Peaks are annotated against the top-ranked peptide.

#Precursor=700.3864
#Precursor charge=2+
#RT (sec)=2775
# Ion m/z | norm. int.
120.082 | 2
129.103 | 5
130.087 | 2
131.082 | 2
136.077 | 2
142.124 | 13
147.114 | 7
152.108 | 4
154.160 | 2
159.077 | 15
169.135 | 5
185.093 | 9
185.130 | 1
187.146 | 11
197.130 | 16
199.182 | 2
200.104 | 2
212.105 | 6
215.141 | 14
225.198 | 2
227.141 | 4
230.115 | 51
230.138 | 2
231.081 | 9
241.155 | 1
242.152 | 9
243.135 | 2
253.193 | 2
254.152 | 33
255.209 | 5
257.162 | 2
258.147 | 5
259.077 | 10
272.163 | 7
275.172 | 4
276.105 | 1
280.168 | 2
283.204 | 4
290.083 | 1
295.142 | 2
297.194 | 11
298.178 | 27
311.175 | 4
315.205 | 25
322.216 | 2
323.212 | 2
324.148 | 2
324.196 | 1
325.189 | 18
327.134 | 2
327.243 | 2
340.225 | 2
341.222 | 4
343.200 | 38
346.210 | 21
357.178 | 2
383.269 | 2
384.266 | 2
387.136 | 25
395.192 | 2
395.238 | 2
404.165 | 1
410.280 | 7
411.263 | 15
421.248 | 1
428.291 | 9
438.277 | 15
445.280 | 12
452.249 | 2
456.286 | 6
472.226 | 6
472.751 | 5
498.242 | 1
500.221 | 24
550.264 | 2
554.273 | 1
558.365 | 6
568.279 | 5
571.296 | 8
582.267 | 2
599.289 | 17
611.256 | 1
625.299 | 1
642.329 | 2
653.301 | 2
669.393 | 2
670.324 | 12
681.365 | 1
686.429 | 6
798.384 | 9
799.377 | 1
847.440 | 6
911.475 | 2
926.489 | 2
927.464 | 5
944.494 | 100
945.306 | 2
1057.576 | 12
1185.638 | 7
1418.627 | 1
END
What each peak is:
| m/z | ion |
|---|---|
| 147.114 | y1 +K |
| 275.172 | y2 +Q |
| 346.210 | y3 +A |
| 445.280 | y4 +V |
| 558.365 | y5 +L |
| 847.440 | y7 +C[Carbamidomethyl]Q[Deamidated] |
| 944.494 | y8 +P |
| 472.751 | y8(2+) |
| 1057.576 | y9 +L |
| 1185.638 | y11 +GA |
| 215.141 | b2 +LT |
| 272.163 | b3 +G |
| 343.200 | b4 +A |
| 456.286 | b5 +L |
| 129.103 | y1-18 |
| 130.087 | y1-17 |
| 257.162 | y2-18 |
| 258.147 | y2-17 |
| 927.464 | y8-17 |
| 197.130 | b2-18 |
| 254.152 | b3-18 |
| 325.189 | b4-18 |
| 438.277 | b5-18 |
| 187.146 | a2 |
| 315.205 | a4 |
| 428.291 | a5 |
| 131.082 | internal-TG-28 |
| 159.077 | internal-TG |
| 185.130 | internal-AL |
| 200.104 | internal-AQ |
| 212.105 | internal-TGA-18 |
| 230.115 | internal-TGA |
| 242.152 | internal-GAL |
| 243.135 | internal-Q[Deamidated]L |
| 290.083 | internal-C[Carbamidomethyl]Q[Deamidated] |
| 387.136 | internal-PC[Carbamidomethyl]Q[Deamidated] |
| 500.221 | internal-LPC[Carbamidomethyl]Q[Deamidated] |
| 599.289 | internal-PC[Carbamidomethyl]Q[Deamidated]LV |
| 670.324 | internal-PC[Carbamidomethyl]Q[Deamidated]LVA |
Plausible peptides:
1) LTGALPC[Carbamidomethyl]Q[Deamidated]LVAQK	high
Modifications: carbamidomethylation on C7 and deamidation on Q8
Elemental formula: C61H106N16O19S
Monoisotopic mass: 1398.7541 Da
Mass error: +3.0 ppm
Share of listed intensity explained: 70%
Bond coverage: 10 of 12
Neutral mass: 1398.758 Da

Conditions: Sample origin: Homo sapiens. The protease here was trypsin. Fragmentation method: HCD.